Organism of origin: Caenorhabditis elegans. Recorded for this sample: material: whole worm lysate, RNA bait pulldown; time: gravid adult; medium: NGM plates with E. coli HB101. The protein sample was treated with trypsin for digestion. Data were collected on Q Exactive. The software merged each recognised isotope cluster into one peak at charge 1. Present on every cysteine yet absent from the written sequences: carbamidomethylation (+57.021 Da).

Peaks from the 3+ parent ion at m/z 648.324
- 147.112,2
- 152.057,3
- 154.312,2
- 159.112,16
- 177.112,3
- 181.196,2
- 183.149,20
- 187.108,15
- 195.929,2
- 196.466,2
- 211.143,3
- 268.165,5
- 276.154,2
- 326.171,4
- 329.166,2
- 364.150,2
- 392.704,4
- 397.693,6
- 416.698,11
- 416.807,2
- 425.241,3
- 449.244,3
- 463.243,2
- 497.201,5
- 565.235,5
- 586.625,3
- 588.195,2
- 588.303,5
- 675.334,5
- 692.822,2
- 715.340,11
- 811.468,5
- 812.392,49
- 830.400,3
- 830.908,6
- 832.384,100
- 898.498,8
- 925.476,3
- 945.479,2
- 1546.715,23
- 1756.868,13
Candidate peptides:
1. VSPIDVYSHIPGICEEK 0.99
Mods: only the fixed ones; Molecular formula: C86H135N21O28S; Calculated monoisotopic mass: 1941.9506 Da; Matched intensity: 66%; Backbone bonds with an ion: 8 of 16; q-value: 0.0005; Specificity: one end was not made by the enzyme; Order taken from the database: V1-S2, D5-H9, P11-I13, C14-E15
Fragment annotation: y1 (147.112); a2 (159.112); internal PI-CO (183.149); b2 (187.108); internal PI (211.143); internal IPG (268.165); y2 (276.154); internal PID (326.171); y7 2+ (416.698); internal PIDV (425.241); y4 (565.235); internal PIDVY (588.303); internal PIDVYS (675.334); y14 2+ (830.400); y14 2+ isotope (830.908); y7 (832.384); y8 (945.479); y13 (1546.715); y15 (1756.868)